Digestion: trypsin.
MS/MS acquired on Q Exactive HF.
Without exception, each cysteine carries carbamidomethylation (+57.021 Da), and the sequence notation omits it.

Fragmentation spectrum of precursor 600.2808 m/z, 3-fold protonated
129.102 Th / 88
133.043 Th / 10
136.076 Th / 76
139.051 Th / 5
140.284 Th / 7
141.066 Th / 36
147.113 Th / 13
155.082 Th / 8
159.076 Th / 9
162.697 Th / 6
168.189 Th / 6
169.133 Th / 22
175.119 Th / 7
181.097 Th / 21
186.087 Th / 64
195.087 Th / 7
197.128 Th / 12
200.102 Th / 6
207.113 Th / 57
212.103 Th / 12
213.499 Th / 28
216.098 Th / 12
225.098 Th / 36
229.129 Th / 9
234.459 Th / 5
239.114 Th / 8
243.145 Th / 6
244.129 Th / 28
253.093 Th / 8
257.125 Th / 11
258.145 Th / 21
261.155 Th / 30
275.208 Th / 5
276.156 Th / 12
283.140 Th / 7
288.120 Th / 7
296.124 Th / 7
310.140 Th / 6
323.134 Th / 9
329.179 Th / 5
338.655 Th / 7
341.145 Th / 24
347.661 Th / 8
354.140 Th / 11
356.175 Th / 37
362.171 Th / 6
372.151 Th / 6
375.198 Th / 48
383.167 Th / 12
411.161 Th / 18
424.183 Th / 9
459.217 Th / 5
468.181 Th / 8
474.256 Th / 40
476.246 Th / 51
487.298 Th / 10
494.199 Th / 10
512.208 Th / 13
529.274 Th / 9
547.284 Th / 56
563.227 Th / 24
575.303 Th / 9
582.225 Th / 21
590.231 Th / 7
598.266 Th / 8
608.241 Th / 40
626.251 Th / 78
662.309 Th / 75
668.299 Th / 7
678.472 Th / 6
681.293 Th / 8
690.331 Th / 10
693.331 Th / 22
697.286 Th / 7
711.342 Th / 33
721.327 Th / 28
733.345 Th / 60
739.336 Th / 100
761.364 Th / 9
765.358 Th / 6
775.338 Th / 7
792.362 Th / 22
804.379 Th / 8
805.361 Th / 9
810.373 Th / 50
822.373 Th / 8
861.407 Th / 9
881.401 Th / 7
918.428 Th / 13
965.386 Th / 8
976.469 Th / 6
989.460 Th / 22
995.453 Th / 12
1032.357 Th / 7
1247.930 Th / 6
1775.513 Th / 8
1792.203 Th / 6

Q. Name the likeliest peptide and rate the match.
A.
#1 ASDHTNIAAGGAADATNNK - 99%

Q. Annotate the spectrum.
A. 129.102: y1-H2O, 141.066: b2-H2O, 147.113: y1, 159.076: b2, 186.087: internal AGG, 200.102: internal AAG, 216.098: internal TN, 225.098: internal DH-CO, 239.114: internal HT, 243.145: y2-H2O, 244.129: y2-NH3, 253.093: internal DH, 257.125: internal AAGG, 261.155: y2, 288.120: internal DAT, 329.179: internal TNI, 354.140: internal DHT, 375.198: y3, 383.167: a4, 411.161: b4, 459.217: y4-NH3, 468.181: internal DHTN, 476.246: y4, 494.199: b5-H2O, 512.208: b5, 529.274: y5-H2O, 547.284: y5, 608.241: b6-H2O, 626.251: b6, 662.309: y6, 711.342: a7, 721.327: b7-H2O, 733.345: y7, 739.336: b7, 792.362: b8-H2O, 804.379: y8, 810.373: b8, 861.407: y9, 881.401: b9, 918.428: y10, 989.460: y11, 995.453: b11

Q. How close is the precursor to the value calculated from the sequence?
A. The calculated m/z equals 600.2820; accordingly, the error equals -2.0 ppm.

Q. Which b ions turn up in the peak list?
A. b2, b4, b5, b6, b7, b8, b9 and b11.

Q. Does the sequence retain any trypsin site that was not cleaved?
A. The peptide contains none.